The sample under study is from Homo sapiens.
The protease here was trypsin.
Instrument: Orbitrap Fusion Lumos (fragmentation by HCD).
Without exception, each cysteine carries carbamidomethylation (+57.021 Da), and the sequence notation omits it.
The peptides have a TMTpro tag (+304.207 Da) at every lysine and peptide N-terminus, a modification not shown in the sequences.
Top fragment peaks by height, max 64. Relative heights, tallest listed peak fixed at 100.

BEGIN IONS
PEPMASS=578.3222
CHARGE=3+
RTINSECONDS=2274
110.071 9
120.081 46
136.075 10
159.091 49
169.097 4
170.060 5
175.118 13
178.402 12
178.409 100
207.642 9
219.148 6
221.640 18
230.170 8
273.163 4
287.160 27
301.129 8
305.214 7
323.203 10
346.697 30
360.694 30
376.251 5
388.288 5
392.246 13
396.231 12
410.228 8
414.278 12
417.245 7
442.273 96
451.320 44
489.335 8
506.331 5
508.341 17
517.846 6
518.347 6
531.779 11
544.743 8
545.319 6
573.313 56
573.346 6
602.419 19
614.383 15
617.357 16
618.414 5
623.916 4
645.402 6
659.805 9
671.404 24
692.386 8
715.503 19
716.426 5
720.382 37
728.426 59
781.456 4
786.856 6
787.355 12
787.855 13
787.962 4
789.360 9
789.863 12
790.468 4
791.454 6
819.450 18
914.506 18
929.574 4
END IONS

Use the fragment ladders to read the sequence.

The precursor at m/z 578.3222, charge 3+, has a neutral mass of 1731.945 Da.

The y series goes from the C-terminus, and its starting value is water plus a proton (19.018):
y1 451.320: +432.302 = K(+304.21)
y2 614.383: +163.063 = Y
y3 671.404: +57.021 = G
y4 728.426: +57.022 = G
y5 914.506: +186.080 = W
From the last y ion to the intact peptide (MH+): 818.45 = a gap that this step does not resolve

b fragments, read from the N-terminus, starting with one proton (1.007):
b1 442.273: +441.266 = H with the terminal +304.21
b2 573.313: +131.040 = M
b3 720.382: +147.069 = F
b4 819.450: +99.068 = V

The matching sequence is HMFVWGGYK, which has a calculated mass of 1731.942 Da.

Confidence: almost certain, 99%
Fragment annotation: y1 (451.32); y2 (614.38); y3 (671.40); y4 (728.43); y5 (914.51); b1 (442.27); b1^2 (221.64); b2 (573.31); b2^2 (287.16); b3 (720.38); b3^2 (360.69); b4 (819.45); b4^2 (410.23); b6^2 (531.78); a1 (414.28); a2 (545.32); a3 (692.39); a4 (791.45); int WGG (301.13); Imm-H (110.07); Imm-F (120.08); Imm-Y (136.08); Imm-W (159.09); intact tag (305.21)